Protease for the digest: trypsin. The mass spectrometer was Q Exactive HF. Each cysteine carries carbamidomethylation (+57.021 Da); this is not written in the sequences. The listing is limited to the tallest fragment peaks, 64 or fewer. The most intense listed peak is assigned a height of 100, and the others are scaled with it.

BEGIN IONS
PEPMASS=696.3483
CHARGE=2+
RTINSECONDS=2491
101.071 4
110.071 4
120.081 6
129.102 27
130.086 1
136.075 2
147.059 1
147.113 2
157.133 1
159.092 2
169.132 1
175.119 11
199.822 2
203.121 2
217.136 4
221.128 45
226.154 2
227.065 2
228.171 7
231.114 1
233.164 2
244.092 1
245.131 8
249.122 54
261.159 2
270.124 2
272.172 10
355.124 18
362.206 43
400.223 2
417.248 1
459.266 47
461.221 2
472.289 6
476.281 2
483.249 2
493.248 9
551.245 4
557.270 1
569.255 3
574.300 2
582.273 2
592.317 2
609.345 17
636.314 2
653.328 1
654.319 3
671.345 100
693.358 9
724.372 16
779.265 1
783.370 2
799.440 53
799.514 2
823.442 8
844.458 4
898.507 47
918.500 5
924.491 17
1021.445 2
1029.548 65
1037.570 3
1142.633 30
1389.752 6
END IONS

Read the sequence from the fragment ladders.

The precursor ion at m/z 696.3483 carries charge 2+, so its neutral mass is 1390.682 Da.

Starting from water plus a proton (19.018), the y series reads from the C-terminus:
y1 175.119: +156.101 = R
y2 272.172: +97.053 = P
y4 472.289: +200.117 = possibly L/I + S, or T + V
y5 609.345: +137.056 = H
y6 724.372: +115.027 = D
y7 823.442: +99.070 = V
y8 924.491: +101.049 = T
y9 1037.570: +113.079 = L/I
Gap from the last y ion to MH+: 354.12 = residues left unassigned

b ladder from the N-terminus, baseline proton = 1.007:
b ion 227.065: +226.058 = residues left unassigned
b ion 355.124: +128.059 = Q
b ion 569.255: +214.131 = possibly L/I + T

Combined: [gap 226.058]QLTVDH[gap 200.117]PR. These steps give only the mass of each gap. Mass does not tell L from I, so L stands for either.

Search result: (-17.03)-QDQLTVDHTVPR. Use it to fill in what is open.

(-17.03)-QD weighs 226.059, for the gap of 226.058.
TV weighs 200.116, for the gap of 200.117.
Whole peptide: calculated 1390.684 Da, measured 1390.682.

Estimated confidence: high
What each peak is:
101.071  imm Q
110.071  imm H
175.119  y1
227.065  b2
272.172  y2
355.124  b3
472.289  y4
551.245  b5-H2O
569.255  b5
592.317  y5-NH3
609.345  y5
724.372  y6
823.442  y7
924.491  y8
1037.570  y9